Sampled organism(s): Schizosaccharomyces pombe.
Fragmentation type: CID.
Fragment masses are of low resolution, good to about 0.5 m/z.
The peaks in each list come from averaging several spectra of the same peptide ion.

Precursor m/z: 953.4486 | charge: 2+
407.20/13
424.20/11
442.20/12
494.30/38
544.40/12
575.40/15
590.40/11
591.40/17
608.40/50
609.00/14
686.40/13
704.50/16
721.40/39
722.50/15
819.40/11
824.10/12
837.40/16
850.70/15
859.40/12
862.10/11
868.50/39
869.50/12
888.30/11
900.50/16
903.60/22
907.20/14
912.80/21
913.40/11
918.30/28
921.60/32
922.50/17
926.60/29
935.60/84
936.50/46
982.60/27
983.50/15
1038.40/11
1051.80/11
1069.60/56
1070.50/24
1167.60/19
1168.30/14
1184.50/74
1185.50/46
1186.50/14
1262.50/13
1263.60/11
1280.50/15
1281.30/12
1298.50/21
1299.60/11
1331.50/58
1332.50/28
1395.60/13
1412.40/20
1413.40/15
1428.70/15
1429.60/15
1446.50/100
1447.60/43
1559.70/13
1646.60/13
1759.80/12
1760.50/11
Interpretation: TSASIDFDSNFLNSM(ox)IK
How sure: 0.99
Lower-ranked matches: none close
PTMs: oxidation on M15
Chemical formula: C82H128N20O30S
Share of listed intensity explained: 59%
Source protein: 26S proteasome regulatory subunit rpn7 (rpn7, Q10335)
Location: 58-74
Taxon: Schizosaccharomyces pombe
Labelled peaks:
407.20/13 = y3+
424.20/11 = unknown
442.20/12 = b5-H2O+
494.30/38 = y4+
544.40/12 = unknown
575.40/15 = b6+
590.40/11 = unknown
591.40/17 = unknown
608.40/50 = y5+
609.00/14 = unknown
686.40/13 = unknown
704.50/16 = b7-H2O+ or y6-NH3+
721.40/39 = y6+
722.50/15 = unknown
819.40/11 = b8-H2O+
824.10/12 = y14++
837.40/16 = b8+
850.70/15 = unknown
859.40/12 = y15++
862.10/11 = unknown
868.50/39 = y7+
869.50/12 = y7+ 13C
888.30/11 = unknown
900.50/16 = unknown
903.60/22 = unknown
907.20/14 = unknown
912.80/21 = unknown
913.40/11 = unknown
918.30/28 = unknown
921.60/32 = unknown
922.50/17 = unknown
926.60/29 = unknown
935.60/84 = unknown
936.50/46 = unknown
982.60/27 = y8+
983.50/15 = y8+ 13C
1038.40/11 = b10+
1051.80/11 = unknown
1069.60/56 = y9+
1070.50/24 = y9+ 13C
1167.60/19 = b11-H2O+ or y10-NH3+
1168.30/14 = unknown
1184.50/74 = y10+
1185.50/46 = unknown
1186.50/14 = unknown
1262.50/13 = unknown
1263.60/11 = unknown
1280.50/15 = b12-H2O+
1281.30/12 = b12-H2O+ 13C
1298.50/21 = b12+
1299.60/11 = b12+ 13C
1331.50/58 = y11+
1332.50/28 = y11+ 13C
1395.60/13 = b13-NH3+
1412.40/20 = unknown
1413.40/15 = unknown
1428.70/15 = y12-H2O+
1429.60/15 = y12-NH3+
1446.50/100 = y12+
1447.60/43 = y12+ 13C
1559.70/13 = y13+
1646.60/13 = b15+ or y14+
1759.80/12 = b16+
1760.50/11 = unknown